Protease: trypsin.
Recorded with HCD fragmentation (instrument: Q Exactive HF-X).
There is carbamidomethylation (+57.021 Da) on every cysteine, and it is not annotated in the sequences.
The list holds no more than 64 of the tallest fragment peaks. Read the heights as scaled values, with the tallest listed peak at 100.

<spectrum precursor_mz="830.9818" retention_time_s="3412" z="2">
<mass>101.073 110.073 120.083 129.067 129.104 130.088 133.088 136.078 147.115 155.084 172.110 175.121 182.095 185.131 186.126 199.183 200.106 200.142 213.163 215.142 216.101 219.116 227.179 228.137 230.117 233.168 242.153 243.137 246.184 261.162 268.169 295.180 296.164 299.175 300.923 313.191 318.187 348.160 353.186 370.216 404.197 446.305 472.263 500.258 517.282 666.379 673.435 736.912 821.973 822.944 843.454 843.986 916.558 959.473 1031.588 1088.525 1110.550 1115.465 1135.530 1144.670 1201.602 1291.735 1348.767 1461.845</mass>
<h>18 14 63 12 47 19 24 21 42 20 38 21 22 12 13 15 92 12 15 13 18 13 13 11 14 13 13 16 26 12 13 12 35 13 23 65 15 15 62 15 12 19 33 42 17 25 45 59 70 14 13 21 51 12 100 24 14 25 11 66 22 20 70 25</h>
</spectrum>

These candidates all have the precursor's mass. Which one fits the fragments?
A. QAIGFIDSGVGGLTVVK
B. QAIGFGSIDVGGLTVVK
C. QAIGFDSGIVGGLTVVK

Candidate A. Matched b and y ions by option: 14 for A, 12 for B and 12 for C.

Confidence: 0.99
Marked peaks: 1031.59 (y11), 200.11 (b2), 821.97 (precursor-H2O²⁺), 1348.77 (y14), 1144.67 (y12), 313.19 (b3), 120.08 (imm(F)), 353.19 (b4-NH3), 916.56 (y10), 129.10 (y1-H2O), 673.44 (y7), 147.12 (y1), 500.26 (b5-NH3), 172.11 (a2), 296.16 (b3-NH3), 246.18 (y2), 1461.85 (y15), 666.38 (y14-NH3²⁺), 182.10 (b2-H2O), 1291.74 (y13), 130.09 (y1-NH3), 446.31 (y4), 101.07 (a1), 517.28 (b5), 318.19 (int(IGF)), 370.22 (b4), 242.15 (int(AIG)), 233.17 (int(FI-CO)), 215.14 (int(LT)), 295.18 (b3-H2O), 261.16 (int(FI)), 185.13 (int(AI)), 228.14 (int(GGL))